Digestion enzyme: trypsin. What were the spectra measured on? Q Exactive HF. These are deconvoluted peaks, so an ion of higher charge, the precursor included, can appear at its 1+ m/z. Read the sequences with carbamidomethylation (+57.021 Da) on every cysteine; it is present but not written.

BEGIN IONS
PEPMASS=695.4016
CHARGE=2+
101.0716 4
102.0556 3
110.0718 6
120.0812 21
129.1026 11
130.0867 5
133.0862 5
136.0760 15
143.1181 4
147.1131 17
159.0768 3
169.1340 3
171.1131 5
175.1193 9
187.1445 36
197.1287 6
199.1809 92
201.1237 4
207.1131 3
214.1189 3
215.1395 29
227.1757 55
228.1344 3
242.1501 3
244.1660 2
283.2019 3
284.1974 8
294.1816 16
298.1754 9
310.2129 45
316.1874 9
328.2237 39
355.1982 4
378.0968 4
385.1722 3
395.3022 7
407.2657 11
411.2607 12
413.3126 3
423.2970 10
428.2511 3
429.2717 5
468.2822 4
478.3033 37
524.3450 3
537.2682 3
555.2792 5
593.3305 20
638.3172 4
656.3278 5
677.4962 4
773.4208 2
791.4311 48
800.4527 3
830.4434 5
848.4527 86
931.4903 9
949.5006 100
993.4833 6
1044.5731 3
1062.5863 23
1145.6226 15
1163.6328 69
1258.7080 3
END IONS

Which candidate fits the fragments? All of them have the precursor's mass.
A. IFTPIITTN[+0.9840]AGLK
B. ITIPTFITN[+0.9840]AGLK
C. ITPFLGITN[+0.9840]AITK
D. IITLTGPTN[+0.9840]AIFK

Select D (IITLTGPTN[+0.9840]AIFK). The matched b and y ions number 1 for A, 4 for B, 2 for C and 12 for D.

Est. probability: 99%
Assignments: Imm-F = 120.0812, y1-H2O = 129.1026, y1-NH3 = 130.0867, y1 = 147.1131, int. TG = 159.0768, int. IT-CO = 187.1445, int. IT-H2O = 197.1287, a2 = 199.1809, int. IT = 215.1395, b2 = 227.1757, y2 = 294.1816, int. TLT-H2O = 298.1754, b3-H2O = 310.2129, int. TLT = 316.1874, b3 = 328.2237, int. PTN[+0.9840]A = 385.1722, y3 = 407.2657, b4-H2O = 423.2970, int. ITLT = 429.2717, y4 = 478.3033, b5-H2O = 524.3450, y5 = 593.3305, y7-H2O = 773.4208, y7 = 791.4311, y8-H2O = 830.4434, y8 = 848.4527, y9-H2O = 931.4903, y9 = 949.5006, y10-H2O = 1044.5731, y10 = 1062.5863, y11-H2O = 1145.6226, y11 = 1163.6328, y12-H2O = 1258.7080